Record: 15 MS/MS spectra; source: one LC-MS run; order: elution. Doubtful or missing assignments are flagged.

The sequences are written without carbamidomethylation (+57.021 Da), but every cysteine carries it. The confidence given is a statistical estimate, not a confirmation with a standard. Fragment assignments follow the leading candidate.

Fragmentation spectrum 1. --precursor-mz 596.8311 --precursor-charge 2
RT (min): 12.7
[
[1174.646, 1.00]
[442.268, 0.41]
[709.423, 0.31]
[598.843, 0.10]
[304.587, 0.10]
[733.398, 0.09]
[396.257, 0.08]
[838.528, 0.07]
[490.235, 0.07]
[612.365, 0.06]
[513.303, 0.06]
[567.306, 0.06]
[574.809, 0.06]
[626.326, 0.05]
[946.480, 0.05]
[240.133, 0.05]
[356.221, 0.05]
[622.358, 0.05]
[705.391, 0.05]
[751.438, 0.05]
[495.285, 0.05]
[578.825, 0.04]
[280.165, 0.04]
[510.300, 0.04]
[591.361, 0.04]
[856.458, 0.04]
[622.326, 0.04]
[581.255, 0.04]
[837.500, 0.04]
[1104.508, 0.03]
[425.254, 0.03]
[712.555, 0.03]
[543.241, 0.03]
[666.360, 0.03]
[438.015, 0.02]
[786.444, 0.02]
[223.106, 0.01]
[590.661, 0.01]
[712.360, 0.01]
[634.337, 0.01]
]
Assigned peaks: y4 (442.268) | y5 +A (513.303) | y6 +V (612.365) | y7 +P (709.423) | y5-H2O (495.285) | b7-H2O (733.398) | int KPVA (396.257) | int PEKPVA (622.358)
What it could be:
#1 EPEKPVAPPTK (high)
Protein's organism: Caulobacter vibrioides

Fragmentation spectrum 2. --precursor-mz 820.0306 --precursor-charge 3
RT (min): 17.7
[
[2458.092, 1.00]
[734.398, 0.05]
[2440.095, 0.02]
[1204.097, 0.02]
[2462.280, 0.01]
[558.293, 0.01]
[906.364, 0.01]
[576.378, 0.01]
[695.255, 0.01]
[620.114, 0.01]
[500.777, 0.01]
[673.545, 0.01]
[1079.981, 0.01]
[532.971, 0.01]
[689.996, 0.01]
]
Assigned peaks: y6 (734.398) | b9 (906.364) | p (2458.092)
What it could be:
#1 ASAADTHDHAHDDDHKPPFFAR (low)

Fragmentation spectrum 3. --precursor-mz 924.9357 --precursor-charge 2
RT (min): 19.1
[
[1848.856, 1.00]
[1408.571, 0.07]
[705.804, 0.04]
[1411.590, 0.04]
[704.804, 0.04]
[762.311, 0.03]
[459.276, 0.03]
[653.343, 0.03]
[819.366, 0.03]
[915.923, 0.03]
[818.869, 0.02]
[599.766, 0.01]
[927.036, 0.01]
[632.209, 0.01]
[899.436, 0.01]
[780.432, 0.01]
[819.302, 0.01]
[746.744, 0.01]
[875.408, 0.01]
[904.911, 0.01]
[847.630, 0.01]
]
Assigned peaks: y4 (459.276) | y6 +GH (653.343) | y12 (1408.571) | y12++ (704.804) | y13++ +D (762.311) | y14++ +L (818.869) | b8 (899.436) | p-H2O++ (915.923) | p (1848.856) | y14++ iso1 (819.366)
What it could be:
#1 LVLDPCSNCHGHGQVR (high)
Protein's organism: Caulobacter vibrioides

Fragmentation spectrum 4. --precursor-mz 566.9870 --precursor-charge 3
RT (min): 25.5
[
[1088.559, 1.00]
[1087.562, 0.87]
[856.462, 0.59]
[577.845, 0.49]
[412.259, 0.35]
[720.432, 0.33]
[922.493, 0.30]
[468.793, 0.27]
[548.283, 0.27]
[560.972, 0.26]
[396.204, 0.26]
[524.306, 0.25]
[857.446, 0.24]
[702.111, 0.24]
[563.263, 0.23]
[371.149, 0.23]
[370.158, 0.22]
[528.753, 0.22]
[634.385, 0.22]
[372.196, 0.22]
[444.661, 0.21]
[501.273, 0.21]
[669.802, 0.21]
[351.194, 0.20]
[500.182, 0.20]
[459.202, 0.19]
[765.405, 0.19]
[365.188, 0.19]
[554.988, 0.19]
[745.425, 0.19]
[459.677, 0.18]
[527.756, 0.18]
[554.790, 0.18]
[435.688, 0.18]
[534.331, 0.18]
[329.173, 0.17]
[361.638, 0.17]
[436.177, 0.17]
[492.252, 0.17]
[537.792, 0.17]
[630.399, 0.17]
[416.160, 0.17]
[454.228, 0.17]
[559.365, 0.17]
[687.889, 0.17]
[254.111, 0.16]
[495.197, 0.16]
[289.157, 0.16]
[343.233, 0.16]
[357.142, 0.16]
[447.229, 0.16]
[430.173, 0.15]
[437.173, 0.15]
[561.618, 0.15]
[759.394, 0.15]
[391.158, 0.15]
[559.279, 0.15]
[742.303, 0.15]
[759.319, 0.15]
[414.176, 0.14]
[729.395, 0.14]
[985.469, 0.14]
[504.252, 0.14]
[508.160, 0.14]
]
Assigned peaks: y3 +VPK (343.233) | y9++ (534.331) | y10++ +S (577.845) | y11++ +L (634.385) | y13++ +TA (720.432) | y14+++ +M (524.306) | b4-H2O (414.176) | b9-H2O (985.469) | p-H2O+++ (560.972)
What it could be:
#1 QMTALSIEEKPKVPK (high)
Protein's organism: Caulobacter vibrioides

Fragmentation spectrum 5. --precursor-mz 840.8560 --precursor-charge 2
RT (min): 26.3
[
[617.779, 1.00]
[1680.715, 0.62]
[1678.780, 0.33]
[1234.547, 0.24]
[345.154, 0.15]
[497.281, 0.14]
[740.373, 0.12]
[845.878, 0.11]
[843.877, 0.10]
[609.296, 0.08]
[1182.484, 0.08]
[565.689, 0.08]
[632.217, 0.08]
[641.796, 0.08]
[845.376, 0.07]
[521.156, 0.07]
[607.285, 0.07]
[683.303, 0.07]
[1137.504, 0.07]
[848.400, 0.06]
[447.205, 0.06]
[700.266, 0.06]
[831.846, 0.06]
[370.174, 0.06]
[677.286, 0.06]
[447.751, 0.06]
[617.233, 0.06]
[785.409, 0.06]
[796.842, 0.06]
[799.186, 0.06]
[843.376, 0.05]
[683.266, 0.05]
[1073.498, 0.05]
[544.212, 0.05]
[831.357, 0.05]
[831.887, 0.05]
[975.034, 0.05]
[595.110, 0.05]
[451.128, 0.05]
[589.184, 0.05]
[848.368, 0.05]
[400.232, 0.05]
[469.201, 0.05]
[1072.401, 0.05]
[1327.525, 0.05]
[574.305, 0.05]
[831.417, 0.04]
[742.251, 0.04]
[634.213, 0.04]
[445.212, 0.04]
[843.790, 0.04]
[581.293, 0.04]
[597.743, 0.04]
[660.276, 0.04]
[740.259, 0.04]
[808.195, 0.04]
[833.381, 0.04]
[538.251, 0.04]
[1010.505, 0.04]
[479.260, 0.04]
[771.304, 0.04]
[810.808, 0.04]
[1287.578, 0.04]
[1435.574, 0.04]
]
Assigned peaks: y4 (538.251) | y5 +A (609.296) | y10 (1137.504) | y11 +P (1234.547) | y11++ (617.779) | y12++ +M (683.303) | b5 (544.212) | b10 (1072.401) | y8-H2O++ (447.205) | p-H2O++ (831.846)
What it could be:
#1 EGEMPPEAACAEAYR (high)
Protein's organism: Caulobacter vibrioides

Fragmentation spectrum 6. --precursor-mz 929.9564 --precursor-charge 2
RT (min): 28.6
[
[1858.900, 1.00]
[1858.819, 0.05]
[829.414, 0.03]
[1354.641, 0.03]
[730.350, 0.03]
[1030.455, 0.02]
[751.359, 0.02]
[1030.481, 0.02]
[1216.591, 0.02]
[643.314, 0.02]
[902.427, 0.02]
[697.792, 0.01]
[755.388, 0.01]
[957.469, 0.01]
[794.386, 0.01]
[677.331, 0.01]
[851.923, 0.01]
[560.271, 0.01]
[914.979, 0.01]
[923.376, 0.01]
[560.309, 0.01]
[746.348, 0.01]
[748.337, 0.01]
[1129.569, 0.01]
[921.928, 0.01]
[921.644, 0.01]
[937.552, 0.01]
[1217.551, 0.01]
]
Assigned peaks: y5 (560.271) | y7 +GE (746.348) | y9 +GV (902.427) | y10 +Q (1030.481) | y11 +V (1129.569) | y12 +S (1216.591) | y13++ +H (677.331) | y15++ +SF (794.386) | b6 (643.314) | b7 +S (730.350) | b8 +V (829.414) | b9 +Q (957.469) | p (1858.900)
What it could be:
#1 SALSFHSVQGVGEAANER (high)
Protein's organism: Caulobacter vibrioides

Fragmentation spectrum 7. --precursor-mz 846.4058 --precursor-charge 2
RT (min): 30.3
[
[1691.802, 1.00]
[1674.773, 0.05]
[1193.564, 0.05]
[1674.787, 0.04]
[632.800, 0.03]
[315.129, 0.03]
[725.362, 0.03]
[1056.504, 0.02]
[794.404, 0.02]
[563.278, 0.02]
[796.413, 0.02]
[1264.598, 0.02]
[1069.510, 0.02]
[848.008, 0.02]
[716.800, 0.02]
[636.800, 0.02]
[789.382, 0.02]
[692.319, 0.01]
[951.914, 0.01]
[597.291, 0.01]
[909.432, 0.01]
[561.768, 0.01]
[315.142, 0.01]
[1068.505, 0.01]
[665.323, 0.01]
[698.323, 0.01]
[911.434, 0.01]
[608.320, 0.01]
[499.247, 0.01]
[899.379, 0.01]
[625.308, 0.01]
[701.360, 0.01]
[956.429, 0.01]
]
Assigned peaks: y7 (794.404) | y8 +D (909.432) | y9 +F (1056.504) | y10 +H (1193.564) | y10++ (597.291) | y11 +A (1264.598) | y11++ (632.800) | y14++ +EAI (789.382) | b3 +NEA (315.129) | b5 +IA (499.247) | b10 (1068.505) | b11++ +G (563.278) | p (1691.802)
What it could be:
#1 NEAIAHFDGIGEQYK (very high)
Protein's organism: Caulobacter vibrioides

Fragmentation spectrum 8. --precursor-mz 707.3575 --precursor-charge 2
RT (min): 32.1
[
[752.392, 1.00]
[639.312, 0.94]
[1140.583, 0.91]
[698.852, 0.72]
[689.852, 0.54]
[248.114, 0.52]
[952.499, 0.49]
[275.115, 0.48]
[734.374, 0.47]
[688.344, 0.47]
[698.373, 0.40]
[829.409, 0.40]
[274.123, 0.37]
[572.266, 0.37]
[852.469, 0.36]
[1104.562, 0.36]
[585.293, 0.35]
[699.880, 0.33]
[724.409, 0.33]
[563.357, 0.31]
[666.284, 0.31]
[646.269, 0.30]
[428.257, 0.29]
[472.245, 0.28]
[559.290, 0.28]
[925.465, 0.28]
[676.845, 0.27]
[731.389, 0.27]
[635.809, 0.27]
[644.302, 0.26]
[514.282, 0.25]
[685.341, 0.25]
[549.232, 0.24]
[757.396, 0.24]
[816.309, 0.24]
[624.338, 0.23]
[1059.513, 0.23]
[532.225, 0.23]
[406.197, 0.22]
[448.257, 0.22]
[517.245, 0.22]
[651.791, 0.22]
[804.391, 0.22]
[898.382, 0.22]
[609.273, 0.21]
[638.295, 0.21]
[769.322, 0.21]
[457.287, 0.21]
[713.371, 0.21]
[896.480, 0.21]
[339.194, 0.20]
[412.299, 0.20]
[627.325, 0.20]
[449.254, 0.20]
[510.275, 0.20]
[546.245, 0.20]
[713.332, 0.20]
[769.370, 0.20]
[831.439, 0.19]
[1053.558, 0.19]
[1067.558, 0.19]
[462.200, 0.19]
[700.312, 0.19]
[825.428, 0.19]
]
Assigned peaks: y5 (639.312) | y6 +I (752.392) | y8 +TV (952.499) | y9 +T (1053.558) | y10 +S (1140.583) | b2 +IC (274.123) | b4 +ST (462.200) | y6-H2O (734.374) | b6-H2O (644.302) | b7-H2O (757.396) | p-NH3++ (698.852)
What it could be:
#1 ICSTTVISVDYR (high)
Protein's organism: Caulobacter vibrioides

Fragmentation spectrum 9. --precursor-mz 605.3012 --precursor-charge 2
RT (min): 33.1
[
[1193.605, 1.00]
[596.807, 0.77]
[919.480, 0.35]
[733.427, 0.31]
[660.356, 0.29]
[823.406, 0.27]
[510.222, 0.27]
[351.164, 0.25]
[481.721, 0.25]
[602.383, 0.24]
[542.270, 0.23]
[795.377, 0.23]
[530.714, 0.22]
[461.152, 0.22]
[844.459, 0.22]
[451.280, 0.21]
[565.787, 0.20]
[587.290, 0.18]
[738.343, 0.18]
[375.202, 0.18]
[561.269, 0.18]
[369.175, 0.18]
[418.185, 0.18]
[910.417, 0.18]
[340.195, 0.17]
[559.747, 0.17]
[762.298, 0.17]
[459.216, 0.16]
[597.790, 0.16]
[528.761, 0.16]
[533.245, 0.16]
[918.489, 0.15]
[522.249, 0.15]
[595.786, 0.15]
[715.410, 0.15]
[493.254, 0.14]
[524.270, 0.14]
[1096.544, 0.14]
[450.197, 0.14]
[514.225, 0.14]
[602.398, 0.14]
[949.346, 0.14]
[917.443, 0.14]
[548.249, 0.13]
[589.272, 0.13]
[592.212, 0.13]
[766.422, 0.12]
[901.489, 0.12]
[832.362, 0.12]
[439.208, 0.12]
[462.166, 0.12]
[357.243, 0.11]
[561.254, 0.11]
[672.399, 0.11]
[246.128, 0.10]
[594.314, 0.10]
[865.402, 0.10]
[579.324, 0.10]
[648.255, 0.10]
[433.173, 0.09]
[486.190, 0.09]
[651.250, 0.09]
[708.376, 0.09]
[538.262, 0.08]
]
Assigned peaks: y3 +NNK (375.202) | y4 +W (561.269) | y5 +V (660.356) | y6 +Y (823.406) | b4-H2O (369.175)
What it could be:
#1 EGLSYVWNNK (high)
Protein's organism: Caulobacter vibrioides

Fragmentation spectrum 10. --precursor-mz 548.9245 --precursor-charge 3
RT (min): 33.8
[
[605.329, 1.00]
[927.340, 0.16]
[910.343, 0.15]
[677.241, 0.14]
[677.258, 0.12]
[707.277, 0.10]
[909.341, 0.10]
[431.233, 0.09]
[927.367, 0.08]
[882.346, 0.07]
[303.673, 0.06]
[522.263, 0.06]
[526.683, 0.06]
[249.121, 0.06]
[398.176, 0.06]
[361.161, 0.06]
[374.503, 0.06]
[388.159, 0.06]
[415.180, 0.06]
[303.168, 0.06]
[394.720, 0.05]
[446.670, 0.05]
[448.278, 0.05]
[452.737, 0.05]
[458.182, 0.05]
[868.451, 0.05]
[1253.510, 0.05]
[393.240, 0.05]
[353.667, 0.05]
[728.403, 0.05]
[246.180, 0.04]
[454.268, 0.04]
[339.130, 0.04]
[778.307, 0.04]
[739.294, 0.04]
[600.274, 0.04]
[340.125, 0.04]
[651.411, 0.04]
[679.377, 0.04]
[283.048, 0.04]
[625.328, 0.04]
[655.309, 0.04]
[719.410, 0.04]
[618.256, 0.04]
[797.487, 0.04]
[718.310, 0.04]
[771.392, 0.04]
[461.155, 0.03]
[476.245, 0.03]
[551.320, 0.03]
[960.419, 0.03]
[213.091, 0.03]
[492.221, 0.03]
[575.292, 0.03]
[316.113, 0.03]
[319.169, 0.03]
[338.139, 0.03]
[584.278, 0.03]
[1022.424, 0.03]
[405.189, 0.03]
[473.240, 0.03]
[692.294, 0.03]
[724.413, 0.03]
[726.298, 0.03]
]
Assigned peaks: y2 +VK (246.180) | y5 +PDF (605.329) | y5++ (303.168) | b3 +YSH (388.159) | b8 (927.340) | y7-NH3++ (394.720) | b6-H2O (707.277) | b8-H2O (909.341) | b9-H2O (1022.424) | int LPDF (473.240)
What it could be:
#1 YSHSYSDSLPDFVK (high)
Protein's organism: Caulobacter vibrioides

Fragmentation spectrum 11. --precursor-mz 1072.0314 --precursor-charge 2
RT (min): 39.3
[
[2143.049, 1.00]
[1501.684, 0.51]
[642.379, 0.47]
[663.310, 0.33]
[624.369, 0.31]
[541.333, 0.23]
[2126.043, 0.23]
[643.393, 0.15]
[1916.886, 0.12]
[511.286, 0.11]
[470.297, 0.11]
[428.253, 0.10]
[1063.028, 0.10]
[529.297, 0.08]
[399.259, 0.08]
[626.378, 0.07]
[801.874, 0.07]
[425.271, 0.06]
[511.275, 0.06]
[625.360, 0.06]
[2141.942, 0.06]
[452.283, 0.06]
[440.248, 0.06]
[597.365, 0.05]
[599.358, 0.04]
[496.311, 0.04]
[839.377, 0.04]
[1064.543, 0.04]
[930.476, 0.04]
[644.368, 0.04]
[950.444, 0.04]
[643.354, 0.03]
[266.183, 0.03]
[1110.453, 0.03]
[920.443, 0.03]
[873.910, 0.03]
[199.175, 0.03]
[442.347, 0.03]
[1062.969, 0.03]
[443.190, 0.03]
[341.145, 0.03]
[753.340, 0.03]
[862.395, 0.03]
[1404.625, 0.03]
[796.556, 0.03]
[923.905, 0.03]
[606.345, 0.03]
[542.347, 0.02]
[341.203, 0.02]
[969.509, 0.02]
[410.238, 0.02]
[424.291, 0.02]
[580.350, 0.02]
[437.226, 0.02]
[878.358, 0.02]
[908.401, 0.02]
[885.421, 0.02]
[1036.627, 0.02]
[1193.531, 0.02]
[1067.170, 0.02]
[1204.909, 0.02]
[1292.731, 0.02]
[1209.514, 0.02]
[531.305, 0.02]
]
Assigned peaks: y5 (663.310) | y12 (1404.625) | y13 +P (1501.684) | y14++ +T (801.874) | y18 (1916.886) | b4 (399.259) | b5 +A (470.297) | b6 +A (541.333) | b7 +T (642.379) | b5-H2O (452.283) | b7-H2O (624.369) | p-H2O++ (1063.028) | p (2143.049)
What it could be:
#1 LIATAATPPVVDDTDPEFDR (high)
Protein's organism: Caulobacter vibrioides

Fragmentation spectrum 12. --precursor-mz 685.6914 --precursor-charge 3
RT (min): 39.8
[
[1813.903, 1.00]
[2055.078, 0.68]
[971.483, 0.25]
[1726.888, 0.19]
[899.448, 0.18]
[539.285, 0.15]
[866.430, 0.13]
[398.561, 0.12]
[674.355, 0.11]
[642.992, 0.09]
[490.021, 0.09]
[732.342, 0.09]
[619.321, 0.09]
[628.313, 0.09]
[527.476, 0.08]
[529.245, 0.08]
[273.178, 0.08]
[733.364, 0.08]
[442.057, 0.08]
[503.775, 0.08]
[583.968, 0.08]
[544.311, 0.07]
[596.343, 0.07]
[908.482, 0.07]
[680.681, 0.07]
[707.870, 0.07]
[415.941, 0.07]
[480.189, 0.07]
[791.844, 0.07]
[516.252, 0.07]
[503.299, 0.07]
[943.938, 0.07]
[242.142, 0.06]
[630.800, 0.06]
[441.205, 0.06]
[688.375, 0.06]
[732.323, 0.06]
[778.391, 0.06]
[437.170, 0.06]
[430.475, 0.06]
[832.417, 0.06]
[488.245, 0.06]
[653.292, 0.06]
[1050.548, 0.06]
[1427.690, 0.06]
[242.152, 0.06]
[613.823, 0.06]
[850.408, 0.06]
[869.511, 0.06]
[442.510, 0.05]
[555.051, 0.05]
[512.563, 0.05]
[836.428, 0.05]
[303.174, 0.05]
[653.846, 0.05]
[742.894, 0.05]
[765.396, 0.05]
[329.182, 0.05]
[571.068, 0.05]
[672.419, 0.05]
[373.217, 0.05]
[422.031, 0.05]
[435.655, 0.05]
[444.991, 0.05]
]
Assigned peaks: y3 +AGR (303.174) | y5 +SL (503.299) | y14++ (742.894) | y16 +EI (1726.888) | y17 +S (1813.903) | y18++ +Q (971.483) | b2 +IQ (242.152) | b3 +S (329.182) | b9++ (503.775) | b10++ +A (539.285) | b4-NH3 (441.205) | b12-NH3++ (653.846)
What it could be:
#1 IQSEIANHLAFVNDSLAGR (high)
Protein's organism: Caulobacter vibrioides

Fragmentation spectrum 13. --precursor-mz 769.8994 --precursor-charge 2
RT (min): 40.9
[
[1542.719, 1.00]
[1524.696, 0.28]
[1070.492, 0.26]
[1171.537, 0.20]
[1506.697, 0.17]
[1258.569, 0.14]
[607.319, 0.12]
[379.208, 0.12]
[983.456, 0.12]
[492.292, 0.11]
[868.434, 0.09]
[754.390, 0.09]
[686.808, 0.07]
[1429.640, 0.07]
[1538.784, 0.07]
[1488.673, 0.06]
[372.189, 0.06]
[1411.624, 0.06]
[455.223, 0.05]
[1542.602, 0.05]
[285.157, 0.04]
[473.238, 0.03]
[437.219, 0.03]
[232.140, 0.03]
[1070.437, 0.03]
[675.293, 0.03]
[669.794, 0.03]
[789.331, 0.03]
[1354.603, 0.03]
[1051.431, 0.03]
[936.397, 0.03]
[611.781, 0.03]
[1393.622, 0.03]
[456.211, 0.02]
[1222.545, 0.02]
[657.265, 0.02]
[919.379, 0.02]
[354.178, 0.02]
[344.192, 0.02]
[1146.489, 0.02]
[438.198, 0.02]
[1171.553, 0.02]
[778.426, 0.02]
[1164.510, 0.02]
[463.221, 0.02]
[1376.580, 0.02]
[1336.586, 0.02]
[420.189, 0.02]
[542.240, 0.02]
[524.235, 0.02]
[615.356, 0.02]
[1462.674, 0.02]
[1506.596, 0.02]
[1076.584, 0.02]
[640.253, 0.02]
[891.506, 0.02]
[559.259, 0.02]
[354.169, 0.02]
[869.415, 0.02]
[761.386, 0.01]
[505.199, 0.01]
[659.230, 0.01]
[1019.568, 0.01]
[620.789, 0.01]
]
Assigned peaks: y7 (615.356) | y8 +Y (778.426) | y9 +I (891.506) | y11 +GA (1019.568) | y12 +G (1076.584) | b4 (463.221) | b8 (761.386) | b6-H2O (559.259)
What it could be:
#1 YGLEGGAIYALGGAAR (high)
Protein's organism: Caulobacter vibrioides

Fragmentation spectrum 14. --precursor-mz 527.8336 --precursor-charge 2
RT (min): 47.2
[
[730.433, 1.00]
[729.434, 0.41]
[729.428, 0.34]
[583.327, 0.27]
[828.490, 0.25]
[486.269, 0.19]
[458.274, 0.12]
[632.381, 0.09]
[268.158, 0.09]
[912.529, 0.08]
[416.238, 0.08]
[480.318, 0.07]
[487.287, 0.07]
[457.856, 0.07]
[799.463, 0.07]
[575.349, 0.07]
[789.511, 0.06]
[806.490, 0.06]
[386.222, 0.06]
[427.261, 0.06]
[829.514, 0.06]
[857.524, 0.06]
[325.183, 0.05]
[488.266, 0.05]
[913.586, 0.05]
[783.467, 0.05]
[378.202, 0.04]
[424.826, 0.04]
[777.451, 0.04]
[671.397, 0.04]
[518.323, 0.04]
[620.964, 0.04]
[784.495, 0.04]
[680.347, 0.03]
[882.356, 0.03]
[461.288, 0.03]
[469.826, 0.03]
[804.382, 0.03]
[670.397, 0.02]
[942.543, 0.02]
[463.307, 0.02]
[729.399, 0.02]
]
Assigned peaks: y5 (575.349) | y6 +G (632.381) | y7 +P (729.428) | y8 +V (828.490) | b5 (480.318)
What it could be:
#1 LIVPGLFAPK (high)
Protein's organism: Caulobacter vibrioides

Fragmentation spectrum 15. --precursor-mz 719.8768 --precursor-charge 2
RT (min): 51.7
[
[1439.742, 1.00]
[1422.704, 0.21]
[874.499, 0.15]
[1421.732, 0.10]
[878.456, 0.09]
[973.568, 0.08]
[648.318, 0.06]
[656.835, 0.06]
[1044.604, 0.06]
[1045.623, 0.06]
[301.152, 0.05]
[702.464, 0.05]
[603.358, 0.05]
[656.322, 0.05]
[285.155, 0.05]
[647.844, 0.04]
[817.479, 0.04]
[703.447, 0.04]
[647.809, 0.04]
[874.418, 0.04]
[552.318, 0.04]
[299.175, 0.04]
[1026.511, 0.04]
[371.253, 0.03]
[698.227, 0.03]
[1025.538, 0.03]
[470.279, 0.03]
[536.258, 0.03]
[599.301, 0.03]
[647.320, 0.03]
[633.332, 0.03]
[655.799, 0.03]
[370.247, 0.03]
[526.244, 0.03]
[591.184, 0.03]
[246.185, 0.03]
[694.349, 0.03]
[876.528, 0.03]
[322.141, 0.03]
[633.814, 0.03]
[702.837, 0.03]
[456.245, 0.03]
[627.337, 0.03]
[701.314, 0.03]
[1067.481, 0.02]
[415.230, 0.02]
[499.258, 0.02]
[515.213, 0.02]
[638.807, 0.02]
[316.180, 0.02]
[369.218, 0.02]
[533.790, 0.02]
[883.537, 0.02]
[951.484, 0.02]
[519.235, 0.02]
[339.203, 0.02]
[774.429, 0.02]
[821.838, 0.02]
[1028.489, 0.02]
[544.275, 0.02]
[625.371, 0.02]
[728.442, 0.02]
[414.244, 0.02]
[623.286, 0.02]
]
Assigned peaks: y5 (603.358) | y8 +GMS (878.456) | y9 +F (1025.538) | b3 +VSN (301.152) | b5-NH3 (544.275)
What it could be:
#1 VSNLFGMSPLAFR (high)
Protein's organism: Caulobacter vibrioides

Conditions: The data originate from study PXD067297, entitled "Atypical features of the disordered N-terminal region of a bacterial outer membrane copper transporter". The sample derives from Caulobacter vibrioides NA1000. Sample details: strain: NA1000; medium: PYE. Proteolysis: trypsin. Measurements were performed with timsTOF Pro as the instrument.